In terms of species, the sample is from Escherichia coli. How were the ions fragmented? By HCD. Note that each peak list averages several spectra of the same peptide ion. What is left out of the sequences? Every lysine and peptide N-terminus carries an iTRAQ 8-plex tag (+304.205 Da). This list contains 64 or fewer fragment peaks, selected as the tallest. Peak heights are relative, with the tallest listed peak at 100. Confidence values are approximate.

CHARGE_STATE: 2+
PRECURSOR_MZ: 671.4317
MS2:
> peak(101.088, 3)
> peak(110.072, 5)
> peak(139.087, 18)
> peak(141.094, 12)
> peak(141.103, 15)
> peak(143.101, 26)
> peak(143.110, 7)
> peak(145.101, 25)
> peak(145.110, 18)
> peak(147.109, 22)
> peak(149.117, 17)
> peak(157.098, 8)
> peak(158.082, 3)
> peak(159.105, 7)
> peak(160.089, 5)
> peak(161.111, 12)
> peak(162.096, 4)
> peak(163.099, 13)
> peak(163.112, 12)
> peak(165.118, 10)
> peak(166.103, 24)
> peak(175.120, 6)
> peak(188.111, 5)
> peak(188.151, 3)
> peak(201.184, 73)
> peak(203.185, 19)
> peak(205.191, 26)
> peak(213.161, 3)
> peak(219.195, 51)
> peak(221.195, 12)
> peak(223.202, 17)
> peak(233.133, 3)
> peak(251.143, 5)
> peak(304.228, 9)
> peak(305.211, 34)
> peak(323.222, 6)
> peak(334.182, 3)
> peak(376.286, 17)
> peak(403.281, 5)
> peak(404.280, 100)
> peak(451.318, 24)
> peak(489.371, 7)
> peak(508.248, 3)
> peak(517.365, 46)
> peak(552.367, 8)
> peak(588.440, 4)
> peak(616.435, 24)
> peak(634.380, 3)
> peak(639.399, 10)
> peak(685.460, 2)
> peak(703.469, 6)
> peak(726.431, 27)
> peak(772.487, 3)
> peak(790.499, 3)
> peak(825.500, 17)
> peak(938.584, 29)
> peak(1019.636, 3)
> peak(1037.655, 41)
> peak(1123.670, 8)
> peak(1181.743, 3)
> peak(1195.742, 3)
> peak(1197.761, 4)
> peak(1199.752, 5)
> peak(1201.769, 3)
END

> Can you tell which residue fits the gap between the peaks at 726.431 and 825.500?
The two peaks differ by 99.069; this matches valine (V), residue mass 99.068.

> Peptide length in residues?
Length: 7 residues.

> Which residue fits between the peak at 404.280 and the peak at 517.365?
gap=113.085; residue=leucine or isoleucine (L/I); residue mass=113.084

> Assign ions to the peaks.
y1 +K = 451.318 | y2 +T = 552.367 | y3 +S = 639.399 | y4 +S = 726.431 | y5 +V = 825.500 | y6 +L = 938.584 | b1 +V = 404.280 | b2 +L = 517.365 | b3 +V = 616.435 | b4 +S = 703.469 | b5 +S = 790.499 | b4-H2O = 685.460 | b5-H2O = 772.487 | a1 = 376.286 | a2 = 489.371 | a3 = 588.440 | intact tag = 305.211

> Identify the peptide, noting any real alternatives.
VLVSSTK
Match confidence: 0.99

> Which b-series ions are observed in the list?
b1, b2, b3, b4 and b5.

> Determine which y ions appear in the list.
y1, y2, y3, y4, y5 and y6.

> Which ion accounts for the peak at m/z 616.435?
The peak at m/z 616.435 belongs to b3, i.e. the first 3 residues (VLV), charge 1+.